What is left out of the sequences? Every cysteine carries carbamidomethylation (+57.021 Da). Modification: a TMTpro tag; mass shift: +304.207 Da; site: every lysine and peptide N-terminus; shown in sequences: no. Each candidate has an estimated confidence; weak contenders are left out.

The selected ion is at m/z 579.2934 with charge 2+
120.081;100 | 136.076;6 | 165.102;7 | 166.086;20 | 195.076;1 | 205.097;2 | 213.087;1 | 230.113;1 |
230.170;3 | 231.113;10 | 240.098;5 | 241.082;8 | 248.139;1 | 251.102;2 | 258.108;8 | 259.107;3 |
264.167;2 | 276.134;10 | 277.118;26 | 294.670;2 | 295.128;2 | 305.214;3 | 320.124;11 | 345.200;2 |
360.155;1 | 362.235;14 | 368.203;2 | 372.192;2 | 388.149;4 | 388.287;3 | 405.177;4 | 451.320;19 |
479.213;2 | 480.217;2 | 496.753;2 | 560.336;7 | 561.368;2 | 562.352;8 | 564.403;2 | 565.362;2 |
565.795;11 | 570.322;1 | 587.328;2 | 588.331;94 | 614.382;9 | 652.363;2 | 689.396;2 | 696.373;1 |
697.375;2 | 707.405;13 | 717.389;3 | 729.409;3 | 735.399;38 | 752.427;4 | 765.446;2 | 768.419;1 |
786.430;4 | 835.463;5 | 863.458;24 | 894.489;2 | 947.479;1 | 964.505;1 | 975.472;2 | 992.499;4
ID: GPEFQEF
Reliability: 95%
Molecular formula: C48[13C]7H77N9[15N]2O16
Calculated monoisotopic mass: 1156.5725 Da
Mass error: -0.2 ppm
Explained intensity: 72%
Cleavages seen: 5 of 6
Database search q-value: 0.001
Organism: Mus musculus
Measured neutral mass: 1156.572 Da
Cleavage: one end was not made by the enzyme
Order not shown by the fragments: P2-E3
Peak assignments: 166.086: y1, 295.128: y2, 362.235: b1, 588.331: b3, 735.399: b4, 863.458: b5, 992.499: b6, 277.118: y2-H2O, 405.177: y3-H2O, 570.322: b3-H2O, 717.389: b4-H2O, 975.472: b6-NH3, 560.336: a3, 707.405: a4, 835.463: a5, 964.505: a6, 230.113: internal QE-CO, 240.098: internal QE-H2O, 248.139: internal FQ-CO, 258.108: internal QE, 276.134: internal FQ, 120.081: imm. F, 305.214: intact tag

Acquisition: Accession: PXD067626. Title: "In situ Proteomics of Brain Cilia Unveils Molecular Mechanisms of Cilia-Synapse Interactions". Species sampled: Mus musculus. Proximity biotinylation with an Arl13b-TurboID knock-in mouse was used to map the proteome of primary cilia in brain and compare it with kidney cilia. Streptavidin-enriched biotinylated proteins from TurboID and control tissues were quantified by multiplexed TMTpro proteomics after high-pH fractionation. Sample details: extract: streptavidin-enriched biotinylated proteins; fraction: fraction 3. Peptides were generated by digestion with trypsin. Dissociation method: HCD.